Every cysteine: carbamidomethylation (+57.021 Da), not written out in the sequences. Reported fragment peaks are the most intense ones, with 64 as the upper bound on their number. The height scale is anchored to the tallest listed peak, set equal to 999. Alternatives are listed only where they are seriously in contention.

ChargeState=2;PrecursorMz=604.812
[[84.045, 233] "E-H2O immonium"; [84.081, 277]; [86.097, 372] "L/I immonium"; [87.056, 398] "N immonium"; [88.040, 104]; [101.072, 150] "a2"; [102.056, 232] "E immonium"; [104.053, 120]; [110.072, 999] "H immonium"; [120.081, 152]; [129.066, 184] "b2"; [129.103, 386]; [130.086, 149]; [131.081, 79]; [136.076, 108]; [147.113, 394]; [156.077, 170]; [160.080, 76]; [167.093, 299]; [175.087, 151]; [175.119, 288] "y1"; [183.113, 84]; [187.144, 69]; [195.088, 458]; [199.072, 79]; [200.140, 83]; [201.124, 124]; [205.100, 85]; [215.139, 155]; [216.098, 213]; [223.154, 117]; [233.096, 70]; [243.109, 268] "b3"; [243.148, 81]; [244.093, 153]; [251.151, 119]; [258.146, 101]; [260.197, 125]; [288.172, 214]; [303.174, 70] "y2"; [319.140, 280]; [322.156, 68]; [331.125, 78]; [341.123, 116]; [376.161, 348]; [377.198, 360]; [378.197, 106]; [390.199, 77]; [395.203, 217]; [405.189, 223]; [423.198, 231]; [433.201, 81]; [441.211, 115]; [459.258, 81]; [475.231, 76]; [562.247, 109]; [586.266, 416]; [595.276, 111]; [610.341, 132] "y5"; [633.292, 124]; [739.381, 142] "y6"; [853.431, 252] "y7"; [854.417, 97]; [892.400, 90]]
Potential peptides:
1) GANINEGHLQR [85%]
PTMs: none | Elemental formula: C49H81N19O17 | Theoretical neutral mass: 1207.6058 Da | Cleavages seen: 7 of 10 | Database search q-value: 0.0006 | Measured neutral mass: 1207.609 Da | Termini: one end was not made by the enzyme | Residues the ladder does not order: G1-A2, G7-L9

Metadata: Digest: trypsin. Note that fragmentation was by HCD.